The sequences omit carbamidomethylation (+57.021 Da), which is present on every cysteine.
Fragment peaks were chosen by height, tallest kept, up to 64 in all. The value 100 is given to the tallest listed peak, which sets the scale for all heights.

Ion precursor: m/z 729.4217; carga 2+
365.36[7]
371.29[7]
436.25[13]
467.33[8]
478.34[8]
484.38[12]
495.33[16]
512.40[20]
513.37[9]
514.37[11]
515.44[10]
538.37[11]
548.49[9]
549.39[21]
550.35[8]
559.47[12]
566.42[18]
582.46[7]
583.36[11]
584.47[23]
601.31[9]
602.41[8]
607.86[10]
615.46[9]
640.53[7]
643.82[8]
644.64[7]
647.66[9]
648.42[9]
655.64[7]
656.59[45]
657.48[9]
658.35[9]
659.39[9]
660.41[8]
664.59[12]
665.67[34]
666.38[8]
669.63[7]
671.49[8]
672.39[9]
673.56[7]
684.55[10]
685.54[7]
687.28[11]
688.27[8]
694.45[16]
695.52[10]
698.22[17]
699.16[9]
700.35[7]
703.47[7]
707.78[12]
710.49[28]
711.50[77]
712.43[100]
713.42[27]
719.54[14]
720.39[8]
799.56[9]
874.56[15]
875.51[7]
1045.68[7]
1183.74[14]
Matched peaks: 659.39 (y6), 874.56 (y8 +SK), 495.33 (y9^2 +D), 665.67 (y12^2 +NIL), 584.47 (b5), 671.49 (b6 +S), 799.56 (b7 +K), 1183.74 (b11), 566.42 (b5-18), 656.59 (b12^2 or y12-18^2), 875.51 (y8 13C)
Peptide: KNILDSKPTAN[Deamidated]KK [70%]

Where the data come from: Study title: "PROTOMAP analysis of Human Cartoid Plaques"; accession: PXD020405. Source organism: Homo sapiens. 100 µg protein extract separated on 10% SDS-PAGE; each lane cut into 22 bands, in-gel trypsin digestion; label-free LC-MS/MS on LTQ or LTQ Orbitrap Velos. Conditions of this sample: material: carotid atherosclerotic plaque tissue; clinical group: carotid atherosclerosis; method: SDS-PAGE in-gel tryptic digest, label-free LC-MS/MS; fraction: gel band 10. Digestion was done with trypsin. Spectra were acquired by CID fragmentation. Low-resolution MS/MS; allow 0.5 m/z on fragment masses.